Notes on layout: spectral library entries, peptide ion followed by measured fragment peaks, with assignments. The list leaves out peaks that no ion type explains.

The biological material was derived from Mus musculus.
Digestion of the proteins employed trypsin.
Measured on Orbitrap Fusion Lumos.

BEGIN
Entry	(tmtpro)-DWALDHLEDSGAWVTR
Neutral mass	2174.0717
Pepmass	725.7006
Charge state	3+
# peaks
(102.056,3) immonium E / (110.072,100) immonium H / (112.088,3) immonium R-NH3 / (159.092,28) immonium W / (175.120,12) y1 /
(215.142,3) internal LE-CO / (223.157,5) internal HL-CO / (225.099,5) internal DH-CO / (243.135,6) internal LE / (251.152,4) internal HL /
(253.094,6) internal DH / (420.242,13) b1 / (521.768,5) b6(2+) / (606.328,8) b2 / (677.362,20) b3 /
(689.378,3) y6 / (776.404,19) y7 / (790.450,6) b4 / (891.440,9) y8 / (905.471,31) b5 /
(1002.480,4) y9-H2O / (1020.479,19) y9 / (1133.557,12) y10 / (1270.629,4) y11
END
Probability correct: 99%

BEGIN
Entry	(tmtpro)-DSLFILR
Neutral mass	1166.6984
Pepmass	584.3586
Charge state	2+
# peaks
(112.088,6) immonium R-NH3 / (120.081,39) immonium F / (158.093,10) y1-NH3 / (175.120,70) y1 / (201.125,4) internal SL /
(233.167,5) internal LF-CO / (261.160,7) internal LF / (271.178,16) y2-NH3 / (288.205,10) y2 / (305.214,5) whole tag /
(348.193,15) internal SLF / (384.264,5) y3-NH3 / (401.290,4) y3 / (420.242,14) b1 / (461.274,5) internal SLFI /
(507.275,14) b2 / (531.330,3) y4-NH3 / (548.361,5) y4 / (592.367,9) a3 / (602.350,3) b3-H2O /
(620.360,47) b3 / (661.443,5) y5 / (730.469,4) y6-H2O / (739.437,15) a4 / (748.474,100) y6 /
(767.429,55) b4 / (880.512,14) b5
END
Probability correct: 99%

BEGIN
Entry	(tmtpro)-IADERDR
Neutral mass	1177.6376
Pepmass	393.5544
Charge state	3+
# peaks
(102.055,7) immonium E / (112.087,12) immonium R-NH3 / (158.093,4) y1-NH3 / (175.120,43) y1 / (223.628,16) y3(2+) /
(272.138,4) y2-H2O / (273.121,3) y2-NH3 / (279.144,21) y4-H2O(2+) / (286.152,4) internal ER / (288.150,100) y4(2+) /
(290.148,24) y2 / (305.216,13) whole tag / (390.303,8) a1 / (401.180,11) internal DER / (418.301,16) b1 /
(429.221,8) y3-NH3 / (489.333,7) b2 / (557.284,4) y4-H2O / (558.265,15) y4-NH3 / (604.366,16) b3 /
(673.294,8) y5-NH3 / (743.347,5) y6-H2O / (744.329,25) y6-NH3 / (761.357,3) y6
END
Probability correct: 99%